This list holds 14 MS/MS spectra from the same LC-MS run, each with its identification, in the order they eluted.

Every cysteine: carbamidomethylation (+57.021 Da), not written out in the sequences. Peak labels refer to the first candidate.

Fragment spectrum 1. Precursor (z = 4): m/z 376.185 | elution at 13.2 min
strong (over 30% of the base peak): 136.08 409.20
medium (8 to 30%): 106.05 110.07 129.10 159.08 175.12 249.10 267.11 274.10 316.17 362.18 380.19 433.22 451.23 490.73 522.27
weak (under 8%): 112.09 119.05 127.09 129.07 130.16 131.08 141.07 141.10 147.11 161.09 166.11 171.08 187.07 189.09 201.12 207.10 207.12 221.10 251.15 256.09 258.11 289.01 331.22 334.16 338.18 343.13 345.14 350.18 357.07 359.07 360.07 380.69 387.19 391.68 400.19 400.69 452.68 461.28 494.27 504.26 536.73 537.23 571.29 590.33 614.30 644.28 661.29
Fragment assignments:
immonium H: 110.07
immonium R-NH3: 112.09
immonium Y: 136.08
internal-GE-CO: 159.08
y2++: 166.11
y1: 175.12
internal-GE: 187.07
b2-H2O: 249.10
internal-HI: 251.15
b2: 267.11
y5++: 316.17
y2: 331.22
b6-H2O++: 334.16
b3-H2O: 362.18
b3: 380.19
y6++: 380.69
y7-H2O++: 400.19
y7-NH3++: 400.69
y7++: 409.20
b4-H2O: 433.22
b4: 451.23
y8++: 490.73
a5: 494.27
b5-H2O: 504.26
b5: 522.27
y5-NH3: 614.30
Best match: EHIAAYGEGNERR
ID confidence: confident, 99%
Other contenders: nothing close
Matched intensity: 67%; Cleavages seen: 9 of 12; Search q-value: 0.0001

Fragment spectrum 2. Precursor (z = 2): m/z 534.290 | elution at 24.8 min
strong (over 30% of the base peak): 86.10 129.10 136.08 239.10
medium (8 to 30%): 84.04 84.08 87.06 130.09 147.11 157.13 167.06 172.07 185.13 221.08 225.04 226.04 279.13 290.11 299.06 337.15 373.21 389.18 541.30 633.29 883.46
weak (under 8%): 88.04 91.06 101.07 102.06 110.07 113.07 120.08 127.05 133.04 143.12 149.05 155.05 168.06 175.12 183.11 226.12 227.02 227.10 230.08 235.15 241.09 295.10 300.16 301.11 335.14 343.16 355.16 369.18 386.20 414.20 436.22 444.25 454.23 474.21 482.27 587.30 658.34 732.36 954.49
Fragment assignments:
immonium E-H2O: 84.04
immonium K-NH3: 84.08
immonium L/I: 86.10
immonium N: 87.06
immonium D: 88.04
immonium E: 102.06
y1-H2O: 129.10
y1-NH3: 130.09
y1: 147.11
a2: 157.13
b2: 185.13
b3: 300.16
internal-ADN: 301.11
internal-DNL: 343.16
y3: 373.21
a4: 386.20
b4: 414.20
y4: 444.25
y5: 541.30
y8: 883.46
y9: 954.49
Best match: IADNLPAPEK
ID confidence: confident, 99%
Other contenders: nothing close
Matched intensity: 46%; Cleavages seen: 8 of 9; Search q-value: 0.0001

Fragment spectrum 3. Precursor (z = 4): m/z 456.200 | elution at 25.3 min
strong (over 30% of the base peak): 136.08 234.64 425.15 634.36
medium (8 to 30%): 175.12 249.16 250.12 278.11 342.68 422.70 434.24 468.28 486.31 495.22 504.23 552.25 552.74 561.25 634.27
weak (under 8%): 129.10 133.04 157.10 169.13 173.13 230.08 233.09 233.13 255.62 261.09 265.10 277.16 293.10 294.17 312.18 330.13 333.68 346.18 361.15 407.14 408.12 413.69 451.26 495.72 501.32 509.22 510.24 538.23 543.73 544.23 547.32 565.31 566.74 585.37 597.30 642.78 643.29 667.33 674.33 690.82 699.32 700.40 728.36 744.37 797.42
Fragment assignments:
immonium C(cam): 133.04
immonium Y: 136.08
y1: 175.12
y3++: 234.64
internal-IY-CO: 249.16
a2: 250.12
b2-NH3: 261.09
internal-IY: 277.16
b2: 278.11
internal-HR: 294.17
y5-H2O++: 333.68
y5++: 342.68
b3-CH4SO: 361.15
b3-H2O: 407.14
b3-NH3: 408.12
y6-H2O++: 413.69
y6++: 422.70
b3: 425.15
y3-NH3: 451.26
y3: 468.28
y7-H2O++: 495.22
y7-NH3++: 495.72
y7++: 504.23
a4: 510.24
b4: 538.23
y8-H2O++: 552.25
y8-NH3++: 552.74
y8++: 561.25
y9-NH3++: 634.27
y9++: 642.78
y9++ isotope: 643.29
y5-NH3: 667.33
y10-NH3++: 690.82
y10++: 699.32
Best match: NYM(+15.99)IYNYCTDHRR
ID confidence: confident, 99%
Other contenders: nothing close
Matched intensity: 70%; Cleavages seen: 9 of 12; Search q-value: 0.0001

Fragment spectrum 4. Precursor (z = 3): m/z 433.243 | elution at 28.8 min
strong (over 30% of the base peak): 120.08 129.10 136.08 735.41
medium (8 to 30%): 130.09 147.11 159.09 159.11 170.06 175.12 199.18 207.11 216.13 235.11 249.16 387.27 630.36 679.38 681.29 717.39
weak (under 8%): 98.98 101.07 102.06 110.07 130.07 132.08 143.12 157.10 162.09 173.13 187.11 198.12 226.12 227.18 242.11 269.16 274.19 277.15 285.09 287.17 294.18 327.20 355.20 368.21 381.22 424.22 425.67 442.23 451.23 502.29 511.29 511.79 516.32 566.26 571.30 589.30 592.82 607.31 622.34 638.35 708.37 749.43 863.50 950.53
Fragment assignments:
immonium F: 120.08
y1-H2O: 129.10
y1-NH3: 130.09
immonium Y: 136.08
y1: 147.11
internal-SK-H2O: 198.12
internal-YA-CO: 207.11
internal-SK: 216.13
internal-YA: 235.11
internal-PGS: 242.11
a2: 249.16
internal-ASK-H2O: 269.16
b2: 277.15
internal-ASK: 287.17
y2: 294.18
internal-PGSL: 355.20
y7++: 368.21
y3: 381.22
internal-PGSLS: 442.23
y10++: 511.29
y10++ isotope: 511.79
internal-PGSLSF: 589.30
y11++: 592.82
y6: 638.35
b7: 717.39
y7: 735.41
y8: 863.50
y9: 950.53
Best match: IYASKPGSLSFK
ID confidence: confident, 99%
Other contenders: nothing close
Matched intensity: 69%; Cleavages seen: 10 of 11; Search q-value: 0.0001

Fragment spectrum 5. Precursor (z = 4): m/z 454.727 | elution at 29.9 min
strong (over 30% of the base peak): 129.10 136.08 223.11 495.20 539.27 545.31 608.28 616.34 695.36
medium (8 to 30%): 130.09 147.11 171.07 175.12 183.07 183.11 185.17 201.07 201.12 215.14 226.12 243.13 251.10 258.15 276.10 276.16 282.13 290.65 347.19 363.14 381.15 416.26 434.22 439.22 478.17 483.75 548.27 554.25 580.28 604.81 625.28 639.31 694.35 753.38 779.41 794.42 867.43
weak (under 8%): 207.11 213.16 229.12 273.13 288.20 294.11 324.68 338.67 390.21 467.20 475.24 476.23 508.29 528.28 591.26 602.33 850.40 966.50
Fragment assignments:
y1-H2O: 129.10
y1-NH3: 130.09
immonium Y: 136.08
y1: 147.11
internal-EV-CO: 201.12
internal-LE-CO: 215.14
internal-EV: 229.12
internal-LE: 243.13
y2-H2O: 258.15
y2: 276.16
b3-H2O: 363.14
b3: 381.15
y7++: 434.22
y3: 439.22
a4: 467.20
b8++: 475.24
b4-NH3: 478.17
y8++: 483.75
b4: 495.20
y9-H2O++: 539.27
y9++: 548.27
y4: 554.25
a5: 580.28
b5-NH3: 591.26
y10++: 604.81
b5: 608.28
y5: 625.28
y6: 753.38
b7: 850.40
y7: 867.43
y8: 966.50
Best match: DQHNILEVNKADYEK
ID confidence: confident, 99%
Other contenders: nothing close
Matched intensity: 51%; Cleavages seen: 12 of 14; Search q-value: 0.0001

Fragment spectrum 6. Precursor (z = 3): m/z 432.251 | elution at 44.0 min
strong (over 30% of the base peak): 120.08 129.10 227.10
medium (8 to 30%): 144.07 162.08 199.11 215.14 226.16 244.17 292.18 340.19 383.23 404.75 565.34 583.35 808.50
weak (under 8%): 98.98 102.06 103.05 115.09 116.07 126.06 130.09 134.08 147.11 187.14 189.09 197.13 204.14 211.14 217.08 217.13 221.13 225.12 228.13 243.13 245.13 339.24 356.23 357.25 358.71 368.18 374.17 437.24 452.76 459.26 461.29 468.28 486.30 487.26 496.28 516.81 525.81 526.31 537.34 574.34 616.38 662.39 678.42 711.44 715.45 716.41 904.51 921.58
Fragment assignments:
immonium E: 102.06
immonium F: 120.08
y1-H2O: 129.10
y1-NH3: 130.09
y1: 147.11
internal-PE-CO: 199.11
internal-IP: 211.14
internal-EI-CO: 215.14
a2: 217.13
internal-EI-H2O: 225.12
y2-H2O: 226.16
internal-PE: 227.10
internal-EI: 243.13
y2: 244.17
b2: 245.13
y5++: 292.18
y3-H2O: 339.24
internal-PEI: 340.19
y6++: 356.23
y3: 357.25
b3: 374.17
y10+++: 383.23
y7++: 404.75
internal-PEIP: 437.24
a4: 459.26
y8++: 461.29
y4-H2O: 468.28
y4: 486.30
b4: 487.26
y9-H2O++: 516.81
y9++: 525.81
y9++ isotope: 526.31
y5-H2O: 565.34
y10++: 574.34
y5: 583.35
internal-PEIPKP: 662.39
y6: 711.44
y7: 808.50
y8: 921.58
Best match: FPEIPKPELPK
ID confidence: confident, 99%
Other contenders: nothing close
Matched intensity: 86%; Cleavages seen: 10 of 10; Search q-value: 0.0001

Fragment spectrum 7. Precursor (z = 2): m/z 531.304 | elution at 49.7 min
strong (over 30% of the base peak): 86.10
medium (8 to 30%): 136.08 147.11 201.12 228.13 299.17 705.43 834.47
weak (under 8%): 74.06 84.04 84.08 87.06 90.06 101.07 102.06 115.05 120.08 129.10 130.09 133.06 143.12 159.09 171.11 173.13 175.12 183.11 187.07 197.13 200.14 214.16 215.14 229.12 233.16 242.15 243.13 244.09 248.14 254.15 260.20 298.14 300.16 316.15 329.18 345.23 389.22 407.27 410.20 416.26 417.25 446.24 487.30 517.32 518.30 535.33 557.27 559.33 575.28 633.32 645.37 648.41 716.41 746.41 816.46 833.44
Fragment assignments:
immonium E-H2O: 84.04
immonium K-NH3: 84.08
immonium L/I: 86.10
a2: 87.06
immonium Q: 101.07
immonium E: 102.06
b2: 115.05
immonium F: 120.08
y1-H2O: 129.10
y1-NH3: 130.09
internal-GL-CO: 143.12
y1: 147.11
internal-GL: 171.11
internal-EG: 187.07
a3: 200.14
internal-IQ-CO: 214.16
internal-LE-CO: 215.14
b3: 228.13
internal-IQ: 242.15
internal-LE: 243.13
y2: 260.20
internal-GIQ: 299.17
internal-GLE: 300.16
internal-IQF: 389.22
y3: 407.27
internal-GIQF: 446.24
y4-H2O: 517.32
y4-NH3: 518.30
y4: 535.33
y5: 648.41
y6: 705.43
y7-H2O: 816.46
y7: 834.47
Best match: GGLEGIQFIK
ID confidence: confident, 99%
Other contenders: nothing close
Matched intensity: 73%; Cleavages seen: 8 of 9; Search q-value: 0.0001

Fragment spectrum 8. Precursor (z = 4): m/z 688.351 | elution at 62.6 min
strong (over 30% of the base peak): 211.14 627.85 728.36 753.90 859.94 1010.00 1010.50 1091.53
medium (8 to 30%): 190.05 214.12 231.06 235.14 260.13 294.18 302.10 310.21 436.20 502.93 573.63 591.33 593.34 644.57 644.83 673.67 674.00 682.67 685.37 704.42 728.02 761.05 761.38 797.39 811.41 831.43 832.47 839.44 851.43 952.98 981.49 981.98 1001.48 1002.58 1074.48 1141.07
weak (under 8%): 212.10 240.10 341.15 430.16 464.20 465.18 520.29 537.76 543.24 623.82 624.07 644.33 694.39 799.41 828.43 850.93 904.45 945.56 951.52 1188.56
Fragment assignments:
internal-PL: 211.14
b3: 260.13
internal-PLV: 310.21
internal-YGGW: 464.20
internal-PDHD: 465.18
y13+++: 502.93
y15+++: 573.63
y5: 593.34
y11++: 627.85
y18+++: 673.67
y18+++ isotope: 674.00
y12++: 685.37
y6: 694.39
y19+++: 728.02
y19+++ isotope: 728.36
y13++: 753.90
y20+++: 761.05
y20+++ isotope: 761.38
y14++: 811.41
b9-H2O: 828.43
y15-H2O++: 850.93
y15-H2O++ isotope: 851.43
y15++: 859.94
y9: 951.52
y16++: 952.98
y17++: 981.49
y18-NH3++: 1001.48
y18++: 1010.00
y18++ isotope: 1010.50
y19++: 1091.53
y20++: 1141.07
Best match: TGTPLVYGGWPDHDFRGTVTFAVTR
ID confidence: confident, 99%
Other contenders: nothing close
Matched intensity: 65%; Cleavages seen: 14 of 24; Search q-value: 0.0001

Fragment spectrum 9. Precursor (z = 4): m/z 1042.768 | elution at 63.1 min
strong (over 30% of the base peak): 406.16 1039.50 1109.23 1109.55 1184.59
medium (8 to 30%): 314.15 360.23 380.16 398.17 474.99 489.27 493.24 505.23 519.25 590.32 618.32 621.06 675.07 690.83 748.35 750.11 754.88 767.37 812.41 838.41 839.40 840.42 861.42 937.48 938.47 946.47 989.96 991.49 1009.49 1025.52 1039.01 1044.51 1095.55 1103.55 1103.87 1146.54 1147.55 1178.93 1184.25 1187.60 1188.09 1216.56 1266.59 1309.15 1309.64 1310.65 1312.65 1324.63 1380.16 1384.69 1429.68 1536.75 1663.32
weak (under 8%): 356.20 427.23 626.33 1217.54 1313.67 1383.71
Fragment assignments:
b3: 360.23
internal-FEE: 406.16
b4: 489.27
internal-VFEE: 505.23
y4: 519.25
a5: 590.32
b5: 618.32
y13++: 754.88
y14++: 812.41
y17++: 989.96
y18++: 1039.50
y30+++: 1109.23
y20++: 1147.55
y32+++: 1184.25
y32+++ isotope: 1184.59
y22++: 1266.59
y24++: 1380.16
y25++: 1429.68
y27++: 1536.75
y30++: 1663.32
Best match: IVFEEPQPGVTIVNLTHTDVPEEDRYGNATVVENTER
ID confidence: fairly confident, 90%
Other contenders: nothing close
Matched intensity: 38%; Cleavages seen: 14 of 36; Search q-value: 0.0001

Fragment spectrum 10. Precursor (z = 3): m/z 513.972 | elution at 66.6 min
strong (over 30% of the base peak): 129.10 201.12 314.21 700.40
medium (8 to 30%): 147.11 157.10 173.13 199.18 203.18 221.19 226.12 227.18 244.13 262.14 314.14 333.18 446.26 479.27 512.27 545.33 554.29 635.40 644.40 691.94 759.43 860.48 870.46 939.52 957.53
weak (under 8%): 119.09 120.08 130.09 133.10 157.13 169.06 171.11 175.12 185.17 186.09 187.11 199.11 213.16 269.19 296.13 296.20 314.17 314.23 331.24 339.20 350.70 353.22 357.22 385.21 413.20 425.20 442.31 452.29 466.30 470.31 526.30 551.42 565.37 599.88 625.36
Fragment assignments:
a2: 129.10
y1-NH3: 130.09
y1: 147.11
b2: 157.10
internal-PT-CO: 171.11
internal-SL-CO: 173.13
internal-VI-CO: 185.17
internal-VS: 187.11
internal-PT: 199.11
internal-LL-CO: 199.18
internal-SL: 201.12
internal-VI: 213.16
b3-H2O: 226.12
internal-LL: 227.18
b3: 244.13
y2: 262.14
internal-PTD-H2O: 296.13
internal-SLL-H2O: 296.20
internal-PTD: 314.14
internal-DVV: 314.17
internal-SLL: 314.21
y3: 333.18
b4-H2O: 339.20
b4: 357.22
internal-PTDV: 413.20
y4: 446.26
b5-H2O: 452.29
y9++: 479.27
internal-PTDVV: 512.27
y5: 545.33
b6-H2O: 565.37
internal-PTDVVI: 625.36
y6: 644.40
y7: 759.43
y8: 860.48
y9-H2O: 939.52
y9: 957.53
Best match: GVSLLLPTDVVIADK
ID confidence: confident, 99%
Other contenders: nothing close
Matched intensity: 74%; Cleavages seen: 12 of 14; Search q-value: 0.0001

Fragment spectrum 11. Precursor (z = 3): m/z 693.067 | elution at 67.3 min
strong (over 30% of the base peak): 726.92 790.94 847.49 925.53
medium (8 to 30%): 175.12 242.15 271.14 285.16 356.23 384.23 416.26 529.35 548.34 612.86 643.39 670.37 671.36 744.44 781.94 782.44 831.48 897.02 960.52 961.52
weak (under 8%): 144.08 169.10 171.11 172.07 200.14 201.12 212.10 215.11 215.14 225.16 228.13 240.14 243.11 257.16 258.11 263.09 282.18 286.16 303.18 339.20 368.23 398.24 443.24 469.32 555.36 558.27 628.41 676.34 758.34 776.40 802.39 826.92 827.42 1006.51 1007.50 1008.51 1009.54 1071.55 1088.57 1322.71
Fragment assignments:
internal-GI: 171.11
y1: 175.12
a3: 200.14
b3: 228.13
internal-IQ: 242.15
a4: 257.16
b4: 285.16
a5: 356.23
y3-NH3: 368.23
b5: 384.23
internal-GVIQ: 398.24
y10++: 548.34
y5: 555.36
y11++: 612.86
y12++: 670.37
y13++: 726.92
y14-H2O++: 781.94
y14-NH3++: 782.44
y14++: 790.94
y15++: 847.49
y16++: 897.02
y17++: 925.53
y12-NH3: 1322.71
Best match: GGIGVIQIDEAALREGLPLR
ID confidence: confident, 99%
Other contenders: nothing close
Matched intensity: 65%; Cleavages seen: 10 of 19; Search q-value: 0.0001

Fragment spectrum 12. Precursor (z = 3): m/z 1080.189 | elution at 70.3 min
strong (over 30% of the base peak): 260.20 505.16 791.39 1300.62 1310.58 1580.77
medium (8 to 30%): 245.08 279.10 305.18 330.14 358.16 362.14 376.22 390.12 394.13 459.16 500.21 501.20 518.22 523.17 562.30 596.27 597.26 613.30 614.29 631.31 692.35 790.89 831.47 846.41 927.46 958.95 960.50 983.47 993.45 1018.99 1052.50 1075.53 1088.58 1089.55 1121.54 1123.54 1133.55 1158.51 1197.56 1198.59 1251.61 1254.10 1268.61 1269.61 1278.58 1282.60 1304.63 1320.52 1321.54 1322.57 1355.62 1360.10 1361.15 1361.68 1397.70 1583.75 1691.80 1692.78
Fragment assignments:
y2: 260.20
internal-NSQ: 330.14
internal-LED: 358.16
b5-H2O: 500.21
b5-NH3: 501.20
b5: 518.22
b6-H2O: 613.30
b6-NH3: 614.29
b6: 631.31
y6: 692.35
y14++: 790.89
y14++ isotope: 791.39
y15-NH3++: 846.41
y18++: 983.47
y8: 993.45
y19++: 1018.99
y20++: 1075.53
y9: 1121.54
b22++: 1123.54
y22++: 1197.56
y10-NH3: 1251.61
y23++: 1254.10
y10: 1268.61
y10 isotope: 1269.61
y24++: 1304.63
y25++: 1361.15
y14: 1580.77
y15-NH3: 1691.80
Best match: TSNSQLTLEDIADAAQPSGAFKWDSETDLK
ID confidence: fairly confident, 90%
Other contenders: nothing close
Matched intensity: 44%; Cleavages seen: 13 of 29; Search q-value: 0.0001

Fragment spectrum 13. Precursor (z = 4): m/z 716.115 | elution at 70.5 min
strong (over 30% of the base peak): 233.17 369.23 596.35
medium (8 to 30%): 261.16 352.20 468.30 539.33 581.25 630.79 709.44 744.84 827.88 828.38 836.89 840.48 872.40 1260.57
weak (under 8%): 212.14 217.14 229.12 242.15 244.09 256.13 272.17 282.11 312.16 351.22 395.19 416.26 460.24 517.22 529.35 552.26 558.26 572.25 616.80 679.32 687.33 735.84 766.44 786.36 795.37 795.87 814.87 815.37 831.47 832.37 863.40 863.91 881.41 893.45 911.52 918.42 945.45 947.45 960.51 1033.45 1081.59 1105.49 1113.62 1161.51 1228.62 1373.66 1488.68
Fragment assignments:
internal-LD: 229.12
a2: 233.17
internal-LGA: 242.15
internal-DQ: 244.09
b2: 261.16
y2: 272.17
y3-H2O: 351.22
y3-NH3: 352.20
y3: 369.23
y4: 468.30
y5: 539.33
y6: 596.35
y7: 709.44
y8: 840.48
y9: 911.52
y11: 1113.62
Best match: FIPSNTFAHYDQVLDTTAMLGAVPPR
ID confidence: fairly confident, 90%
Other contenders: nothing close
Matched intensity: 56%; Cleavages seen: 10 of 25; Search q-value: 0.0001

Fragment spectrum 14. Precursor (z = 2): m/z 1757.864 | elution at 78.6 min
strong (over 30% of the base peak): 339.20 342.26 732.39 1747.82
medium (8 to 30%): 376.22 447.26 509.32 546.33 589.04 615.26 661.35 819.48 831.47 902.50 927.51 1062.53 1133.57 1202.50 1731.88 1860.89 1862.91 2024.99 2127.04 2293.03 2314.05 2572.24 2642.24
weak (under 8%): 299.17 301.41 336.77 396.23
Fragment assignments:
internal-LQG: 299.17
internal-PLQ: 339.20
y4: 376.22
internal-PLQG: 396.23
y5: 447.26
y6: 546.33
internal-PGCSNV: 615.26
y7: 661.35
y8: 732.39
y9: 831.47
y10: 902.50
y11: 1062.53
y12: 1133.57
y18: 1747.82
y19: 1860.89
Best match: YTTPLQGLAGTVSTTYLPGCSNVACAVADVAGATK
ID confidence: fairly confident, 90%
Other contenders: nothing close
Matched intensity: 61%; Cleavages seen: 11 of 34; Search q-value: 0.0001

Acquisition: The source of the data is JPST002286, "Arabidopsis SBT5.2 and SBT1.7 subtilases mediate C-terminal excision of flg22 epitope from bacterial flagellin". The study sought Arabidopsis apoplastic proteases that cleave bacterial flagellin at the C-terminus of the flg22 epitope. Proteins secreted into submerged culture medium were separated by native two-dimensional electrophoresis, active gel pieces were found with a fluorescence-quenching substrate and identified by in-gel digestion proteomics. Flagellin digests made with medium from wild-type and subtilase mutant plants were compared, and the leaf apoplast proteome was compared with the submerged culture medium proteome. The sample was digested using trypsin. Mass spectrometer Q Exactive, fragmentation HCD.